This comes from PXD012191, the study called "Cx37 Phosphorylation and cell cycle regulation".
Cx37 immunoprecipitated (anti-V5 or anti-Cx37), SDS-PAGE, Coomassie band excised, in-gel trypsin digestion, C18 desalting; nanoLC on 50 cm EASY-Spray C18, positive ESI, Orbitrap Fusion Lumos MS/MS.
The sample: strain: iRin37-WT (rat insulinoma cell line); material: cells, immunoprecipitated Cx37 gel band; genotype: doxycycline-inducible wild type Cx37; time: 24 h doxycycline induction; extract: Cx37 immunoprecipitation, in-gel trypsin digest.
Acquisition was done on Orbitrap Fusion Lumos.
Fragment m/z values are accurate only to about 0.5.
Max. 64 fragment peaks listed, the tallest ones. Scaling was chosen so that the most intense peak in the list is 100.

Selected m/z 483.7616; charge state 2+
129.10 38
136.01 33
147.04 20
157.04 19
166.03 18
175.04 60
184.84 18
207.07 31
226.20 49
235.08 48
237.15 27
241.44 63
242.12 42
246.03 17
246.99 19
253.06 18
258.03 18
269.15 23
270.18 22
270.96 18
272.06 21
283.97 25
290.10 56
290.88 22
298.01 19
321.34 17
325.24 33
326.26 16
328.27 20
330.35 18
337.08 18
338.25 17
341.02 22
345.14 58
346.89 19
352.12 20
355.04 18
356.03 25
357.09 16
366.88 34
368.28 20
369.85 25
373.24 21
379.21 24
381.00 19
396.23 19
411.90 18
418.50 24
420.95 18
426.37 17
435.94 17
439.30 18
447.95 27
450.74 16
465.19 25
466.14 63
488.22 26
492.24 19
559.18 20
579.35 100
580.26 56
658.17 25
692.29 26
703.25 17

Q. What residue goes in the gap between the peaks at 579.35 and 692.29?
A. Subtraction gives 112.94, which matches the residue mass of leucine or isoleucine (L/I) (113.08).

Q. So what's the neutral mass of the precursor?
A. 965.509 Da. Working: subtract the proton mass 1.00728 from the m/z, then multiply by 2.

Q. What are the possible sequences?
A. [Ammonia-loss]-QYLPHVAR (prob. 99%)

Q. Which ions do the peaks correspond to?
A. 136.01 = imm. Y, 157.04 = y1-H2O, 175.04 = y1, 241.44 = y4++, 246.03 = y2, 246.99 = a2, 258.03 = b2-NH3, 290.10 = y5++, 345.14 = y3, 346.89 = y6++, 579.35 = y5, 692.29 = y6, 703.25 = b6-H2O

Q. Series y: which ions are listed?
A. y1, y2, y3, y4, y5 and y6.

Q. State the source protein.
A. Surfeit locus protein 4 (Surf4, Q64310), residues 23 to 30.

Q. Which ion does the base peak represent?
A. m/z 579.35 is assigned as y5, that is, the last 5 residues (PHVAR), charge 1+.

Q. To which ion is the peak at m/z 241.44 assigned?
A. m/z 241.44 corresponds to y4++, i.e. the last 4 residues (HVAR), charge 2+.